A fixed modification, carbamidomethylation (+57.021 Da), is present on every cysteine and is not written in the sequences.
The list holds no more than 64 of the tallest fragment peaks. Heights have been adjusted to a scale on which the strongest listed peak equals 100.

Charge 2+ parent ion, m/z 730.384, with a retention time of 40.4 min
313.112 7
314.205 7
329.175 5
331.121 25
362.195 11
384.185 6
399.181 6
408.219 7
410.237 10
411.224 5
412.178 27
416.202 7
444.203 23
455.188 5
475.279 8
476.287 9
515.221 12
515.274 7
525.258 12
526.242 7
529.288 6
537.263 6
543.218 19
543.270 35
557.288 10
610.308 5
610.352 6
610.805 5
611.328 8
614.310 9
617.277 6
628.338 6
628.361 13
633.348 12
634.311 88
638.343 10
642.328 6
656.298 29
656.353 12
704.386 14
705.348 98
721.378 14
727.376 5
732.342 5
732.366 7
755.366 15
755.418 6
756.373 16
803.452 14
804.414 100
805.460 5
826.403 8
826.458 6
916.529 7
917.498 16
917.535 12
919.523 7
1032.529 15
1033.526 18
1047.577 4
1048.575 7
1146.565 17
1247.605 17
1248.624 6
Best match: VLTNDIVAPENFK, 99%
Modifications: none | Calculated mass: 1458.7718 Da | Bond coverage: 9 of 12 | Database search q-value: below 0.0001 | Neutral mass: 1458.753 Da | Stretches of unproven order: V1-L2, N11-K13
Peak annotations: y7 = 804.414 | y6 = 705.348 | y5 = 634.311 | b5 = 543.270 | int APEN = 412.178 | int TND = 331.121 | int LTND = 444.203 | y9 isotope = 1033.526 | y11 = 1247.605 | y10 = 1146.565 | y8 = 917.498 | y9 = 1032.529 | precursor-H2O++ = 721.378 | a6 = 628.361 | b6 = 656.353 | b5-H2O = 525.258 | b4-H2O = 410.237 | b6-H2O = 638.343 | b5-NH3 = 526.242 | int TND-H2O = 313.112 | y3 = 408.219 | a5 = 515.274 | b3 = 314.205 | b8 = 826.458 | y4 = 537.263 | b7 = 755.418 | int LTN = 329.175

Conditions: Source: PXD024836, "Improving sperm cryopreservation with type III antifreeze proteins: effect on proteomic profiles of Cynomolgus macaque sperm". Sample conditions: organism: Macaca fascicularis; material: sperm. Enzyme: trypsin. Tandem mass spectra were obtained on timsTOF Pro.